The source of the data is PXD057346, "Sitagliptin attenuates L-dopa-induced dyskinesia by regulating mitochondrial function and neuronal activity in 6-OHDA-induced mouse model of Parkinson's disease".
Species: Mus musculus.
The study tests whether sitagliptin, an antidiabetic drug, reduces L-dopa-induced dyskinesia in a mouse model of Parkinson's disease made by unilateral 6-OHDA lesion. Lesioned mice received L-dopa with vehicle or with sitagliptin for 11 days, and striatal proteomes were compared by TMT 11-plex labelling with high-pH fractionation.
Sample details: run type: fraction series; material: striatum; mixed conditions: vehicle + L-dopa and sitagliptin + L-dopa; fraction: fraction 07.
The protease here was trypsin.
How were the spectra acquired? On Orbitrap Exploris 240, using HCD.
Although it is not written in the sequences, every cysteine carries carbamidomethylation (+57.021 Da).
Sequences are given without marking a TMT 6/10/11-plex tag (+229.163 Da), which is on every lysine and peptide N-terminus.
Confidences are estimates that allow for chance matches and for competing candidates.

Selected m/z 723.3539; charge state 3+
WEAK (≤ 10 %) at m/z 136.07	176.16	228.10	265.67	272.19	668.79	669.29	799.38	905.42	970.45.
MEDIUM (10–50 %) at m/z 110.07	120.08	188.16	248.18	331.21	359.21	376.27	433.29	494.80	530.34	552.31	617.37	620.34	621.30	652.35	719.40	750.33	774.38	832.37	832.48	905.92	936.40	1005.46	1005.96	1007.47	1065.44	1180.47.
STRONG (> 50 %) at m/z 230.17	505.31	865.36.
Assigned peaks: tag ion = 230.17, y2 = 505.31, b5 = 865.36, b3 = 621.30, y1 = 376.27, y3 = 620.34, y9²⁺ = 652.35, b12²⁺ = 832.37, y6²⁺ = 494.80, y4 = 719.40, y7²⁺ = 552.31, Imm-F = 120.08, b1 = 359.21, b6 = 936.40, y13²⁺ M+1 = 905.92, b4 = 750.33, b8 = 1180.47, y5 = 832.48, b7 = 1065.44, y11²⁺ = 774.38, a1 = 331.21, b9²⁺ M+1 = 669.29, y13²⁺ = 905.42, b9²⁺ = 668.79
Match: EFDEDAEDRLVN[Deamidated]EK (99%)
Modifications: deamidation on N12
Chemical formula: C87[13C]8H148N20[15N]2O35
Share of listed intensity explained: 69%
Backbone bonds with an ion: 12 of 13
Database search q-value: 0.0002
From protein: Septin-9 (Septin9, Q80UG5)
Protein positions: 475-488
Organism: Mus musculus
Neutral mass: 2167.040 Da
Order not fixed by the main ion series: F2-D3